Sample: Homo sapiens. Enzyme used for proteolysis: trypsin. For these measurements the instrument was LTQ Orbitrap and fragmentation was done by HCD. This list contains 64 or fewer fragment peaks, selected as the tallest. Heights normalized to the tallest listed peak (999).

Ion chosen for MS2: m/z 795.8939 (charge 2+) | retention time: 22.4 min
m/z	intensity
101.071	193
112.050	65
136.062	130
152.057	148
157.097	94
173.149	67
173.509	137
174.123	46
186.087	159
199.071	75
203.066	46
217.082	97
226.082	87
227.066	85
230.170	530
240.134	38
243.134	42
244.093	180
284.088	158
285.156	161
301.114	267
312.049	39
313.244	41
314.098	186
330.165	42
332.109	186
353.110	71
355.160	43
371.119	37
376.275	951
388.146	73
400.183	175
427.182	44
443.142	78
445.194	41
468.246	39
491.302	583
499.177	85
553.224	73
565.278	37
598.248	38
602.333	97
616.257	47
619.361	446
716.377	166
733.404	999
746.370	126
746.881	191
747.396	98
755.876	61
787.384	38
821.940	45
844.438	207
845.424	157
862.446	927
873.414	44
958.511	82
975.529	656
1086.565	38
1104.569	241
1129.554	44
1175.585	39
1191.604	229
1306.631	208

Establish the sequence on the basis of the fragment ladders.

Precursor m/z = 795.8939, charge = 2+, neutral mass = 1589.773 Da.

y ladder as read from the C-terminus, with water plus a proton (19.018) as the base:
y1 376.275: +357.257 = K(+229.16)
y2 491.302: +115.027 = D
y3 619.361: +128.059 = Q
y4 733.404: +114.043 = N
y5 862.446: +129.042 = E
y6 975.529: +113.083 = L/I
y7 1104.569: +129.040 = E
y8 1191.604: +87.035 = S
y9 1306.631: +115.027 = D
Mass difference, last y ion to MH+: 284.15 = tentatively Q + R, order unknown

The b series is read from the N-terminus and starts from a proton (1.007):
b? 157.097: +156.090 = tentatively R, or G + V, order unknown
b? 285.156: +128.059 = Q
b? 400.183: +115.027 = D
b? 616.257: +216.074 = tentatively D + T, or E + S, order unknown

These singly charged ions give only part of the sequence: [156.090]QDSELENQDK[TMT6plex]. Leu and Ile weigh the same, so both are written L.

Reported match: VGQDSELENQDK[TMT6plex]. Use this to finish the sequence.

Gap 156.090 -> VG (156.090)
Calculated mass 1589.774 Da; observed 1589.773 Da.

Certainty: high, 99%
Peak annotations:
101.071 Imm-Q
157.097 b2
186.087 internal GQ
199.071 internal SE-H2O
203.066 internal DS
217.082 internal SE
230.170 intact tag
243.134 internal EL
244.093 internal QD
285.156 b3
301.114 internal GQD
314.098 internal DSE-H2O
330.165 internal SEL
332.109 internal DSE
376.275 y1
388.146 internal GQDS
400.183 b4
445.194 internal DSEL
491.302 y2
598.248 b6-H2O
602.333 y3-NH3
616.257 b6
619.361 y3
716.377 y4-NH3
733.404 y4
787.384 p-NH3^2
844.438 y5-H2O
845.424 y5-NH3
862.446 y5
958.511 y6-NH3
975.529 y6
1086.565 y7-H2O
1104.569 y7
1191.604 y8
1306.631 y9